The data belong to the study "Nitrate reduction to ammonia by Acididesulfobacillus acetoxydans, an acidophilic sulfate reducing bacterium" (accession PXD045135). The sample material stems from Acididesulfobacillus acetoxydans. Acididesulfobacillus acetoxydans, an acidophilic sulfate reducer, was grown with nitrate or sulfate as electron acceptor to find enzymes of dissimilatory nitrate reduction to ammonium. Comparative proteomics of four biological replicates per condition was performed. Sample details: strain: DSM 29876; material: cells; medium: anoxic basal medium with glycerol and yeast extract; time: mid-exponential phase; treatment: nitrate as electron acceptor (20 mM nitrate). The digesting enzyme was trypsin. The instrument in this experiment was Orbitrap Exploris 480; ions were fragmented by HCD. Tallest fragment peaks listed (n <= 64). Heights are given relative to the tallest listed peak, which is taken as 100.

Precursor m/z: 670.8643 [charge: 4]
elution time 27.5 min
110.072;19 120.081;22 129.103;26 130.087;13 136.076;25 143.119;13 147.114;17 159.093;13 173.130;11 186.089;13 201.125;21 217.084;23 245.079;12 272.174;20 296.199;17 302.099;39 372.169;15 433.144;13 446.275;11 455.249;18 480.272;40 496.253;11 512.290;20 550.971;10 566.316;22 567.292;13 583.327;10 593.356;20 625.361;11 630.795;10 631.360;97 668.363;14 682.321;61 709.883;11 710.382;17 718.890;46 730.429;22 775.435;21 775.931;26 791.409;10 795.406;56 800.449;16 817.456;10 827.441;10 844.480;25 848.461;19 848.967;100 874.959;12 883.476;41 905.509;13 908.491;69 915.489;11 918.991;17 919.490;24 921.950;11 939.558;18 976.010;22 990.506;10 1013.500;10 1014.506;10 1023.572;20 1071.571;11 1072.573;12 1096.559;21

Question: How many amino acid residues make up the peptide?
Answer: Its length is 24 residues.

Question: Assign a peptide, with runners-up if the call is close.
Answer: GIFHKDKLPNGQTLTDANVGQWIK (prob. 0.99)

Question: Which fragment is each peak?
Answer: [(147.114, "y1"), (446.275, "y3"), (631.360, "y5"), (730.429, "y6"), (844.480, "y7"), (455.249, "b4"), (583.327, "b5"), (939.558, "b8"), (668.363, "b12^2"), (718.890, "b13^2"), (775.435, "b14^2"), (550.971, "b15^3"), (883.476, "b16^2"), (918.991, "b17^2"), (976.010, "b18^2"), (129.103, "y1-H2O"), (130.087, "y1-NH3"), (827.441, "y7-NH3"), (1013.500, "y9-NH3"), (919.490, "y17-NH3^2"), (566.316, "b5-NH3"), (709.883, "b13-H2O^2"), (710.382, "b13-NH3^2"), (817.456, "b15-NH3^2"), (874.959, "b16-NH3^2"), (143.119, "a2"), (186.089, "internal GQ"), (217.084, "internal TD"), (372.169, "internal GQW"), (110.072, "imm. H"), (120.081, "imm. F"), (159.093, "imm. W"), (775.931, "b14^2 isotope"), (1014.506, "y9-NH3 isotope")]
Apparently also in the isolation window: DEGMLIDATYGR [z=2] - b2 245.079, b3 302.099, b4 433.144, y4 496.253, y5 567.292, y6 682.321, y7 795.406, y8 908.491, y10 1096.559